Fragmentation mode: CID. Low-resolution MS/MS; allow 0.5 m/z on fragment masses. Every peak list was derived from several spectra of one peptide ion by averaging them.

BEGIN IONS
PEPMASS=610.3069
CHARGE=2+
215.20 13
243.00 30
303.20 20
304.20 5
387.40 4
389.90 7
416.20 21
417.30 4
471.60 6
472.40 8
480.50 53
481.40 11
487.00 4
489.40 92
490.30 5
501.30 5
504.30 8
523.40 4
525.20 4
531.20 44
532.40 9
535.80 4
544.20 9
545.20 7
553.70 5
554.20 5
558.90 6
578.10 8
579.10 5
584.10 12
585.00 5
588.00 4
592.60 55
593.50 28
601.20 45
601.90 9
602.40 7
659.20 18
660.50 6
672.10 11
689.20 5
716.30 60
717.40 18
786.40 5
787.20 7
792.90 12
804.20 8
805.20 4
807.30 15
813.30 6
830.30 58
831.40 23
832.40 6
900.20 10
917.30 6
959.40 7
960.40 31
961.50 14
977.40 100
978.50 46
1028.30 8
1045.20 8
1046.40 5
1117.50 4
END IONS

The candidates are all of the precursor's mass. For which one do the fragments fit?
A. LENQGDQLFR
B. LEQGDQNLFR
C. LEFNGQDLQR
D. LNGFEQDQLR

C = LEFNGQDLQR. Matched b and y ions: 5 for A, 5 for B, 16 for C and 7 for D.

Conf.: near certain, 99%
Assignments: a(2) at 215.20; b(2) at 243.00; y(2) at 303.20; y(3) at 416.20; y(3) isotope at 417.30; b(4)-NH3 at 487.00; y(8)++ at 489.40; b(4) at 504.30; y(4) at 531.20; b(5)-NH3 at 544.20; y(9)++ at 553.70; prec-H2O++ at 601.20; y(5) at 659.20; b(6) at 689.20; y(6) at 716.30; y(6) isotope at 717.40; b(7)-H2O at 786.40; b(7)-NH3 at 787.20; b(7) at 804.20; b(7) isotope at 805.20; y(7)-NH3 at 813.30; y(7) at 830.30; y(7) isotope at 831.40; b(8) at 917.30; y(8)-H2O at 959.40; y(8)-NH3 at 960.40; y(8)-NH3 isotope at 961.50; y(8) at 977.40; y(8) isotope at 978.50; b(9)-NH3 at 1028.30